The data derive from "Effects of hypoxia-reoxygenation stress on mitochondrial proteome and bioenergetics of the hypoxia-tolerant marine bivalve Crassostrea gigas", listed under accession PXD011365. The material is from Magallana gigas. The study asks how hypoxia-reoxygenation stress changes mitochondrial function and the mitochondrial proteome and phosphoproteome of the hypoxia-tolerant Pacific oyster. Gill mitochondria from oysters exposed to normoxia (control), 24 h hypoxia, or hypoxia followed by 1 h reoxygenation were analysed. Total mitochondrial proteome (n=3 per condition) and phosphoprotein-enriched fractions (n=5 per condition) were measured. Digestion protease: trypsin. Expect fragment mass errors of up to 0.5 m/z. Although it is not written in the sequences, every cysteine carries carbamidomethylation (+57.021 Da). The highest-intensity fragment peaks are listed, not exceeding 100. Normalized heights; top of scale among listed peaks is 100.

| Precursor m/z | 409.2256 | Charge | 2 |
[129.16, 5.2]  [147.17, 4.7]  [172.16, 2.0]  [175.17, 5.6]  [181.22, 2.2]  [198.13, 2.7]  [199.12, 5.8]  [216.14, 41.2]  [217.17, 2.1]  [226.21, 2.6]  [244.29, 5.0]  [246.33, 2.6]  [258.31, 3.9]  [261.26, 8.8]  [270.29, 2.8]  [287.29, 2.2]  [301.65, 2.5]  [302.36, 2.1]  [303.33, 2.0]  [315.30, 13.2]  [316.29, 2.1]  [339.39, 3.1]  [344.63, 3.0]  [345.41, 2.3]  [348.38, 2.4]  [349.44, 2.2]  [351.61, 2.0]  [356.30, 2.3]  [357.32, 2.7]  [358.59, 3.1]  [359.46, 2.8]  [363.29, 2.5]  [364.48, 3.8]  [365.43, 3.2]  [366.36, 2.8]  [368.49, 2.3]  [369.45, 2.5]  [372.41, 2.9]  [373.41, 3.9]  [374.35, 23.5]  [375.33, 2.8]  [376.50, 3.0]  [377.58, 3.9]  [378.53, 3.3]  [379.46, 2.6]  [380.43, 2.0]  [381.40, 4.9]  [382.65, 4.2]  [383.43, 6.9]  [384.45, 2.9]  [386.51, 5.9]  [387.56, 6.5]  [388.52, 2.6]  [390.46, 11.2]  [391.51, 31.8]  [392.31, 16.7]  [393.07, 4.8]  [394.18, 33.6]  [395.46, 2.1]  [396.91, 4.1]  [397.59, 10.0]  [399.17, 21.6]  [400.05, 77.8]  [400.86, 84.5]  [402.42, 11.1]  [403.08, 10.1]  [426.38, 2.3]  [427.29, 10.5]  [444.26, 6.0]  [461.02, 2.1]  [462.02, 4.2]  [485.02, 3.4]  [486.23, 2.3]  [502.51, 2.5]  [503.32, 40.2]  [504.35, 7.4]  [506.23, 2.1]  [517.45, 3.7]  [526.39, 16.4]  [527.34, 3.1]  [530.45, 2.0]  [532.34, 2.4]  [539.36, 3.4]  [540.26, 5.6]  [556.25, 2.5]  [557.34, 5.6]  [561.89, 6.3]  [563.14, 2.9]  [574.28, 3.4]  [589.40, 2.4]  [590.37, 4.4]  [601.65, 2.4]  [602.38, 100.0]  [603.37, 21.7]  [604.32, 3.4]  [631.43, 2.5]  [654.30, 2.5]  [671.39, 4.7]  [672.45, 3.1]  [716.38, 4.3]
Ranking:
#1 TNVEINK | confident
Modifications: none | Share of listed intensity explained: 45% | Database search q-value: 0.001 | Order taken from the database: T1-N2
Peak labels: y1-H2O at 129.16, y1 at 147.17, b2-H2O at 198.13, b2-NH3 at 199.12, b2 at 216.14, y2 at 261.26, b3 at 315.30, y3-H2O at 356.30, y3 at 374.35, y3 13C at 375.33, precursor-H2O++ at 400.05, b4-NH3 at 427.29, b4 at 444.26, y4 at 503.32, y4 13C at 504.35, b5-H2O at 539.36, b5 at 557.34, y5 at 602.38, y5 13C at 603.37, b6 at 671.39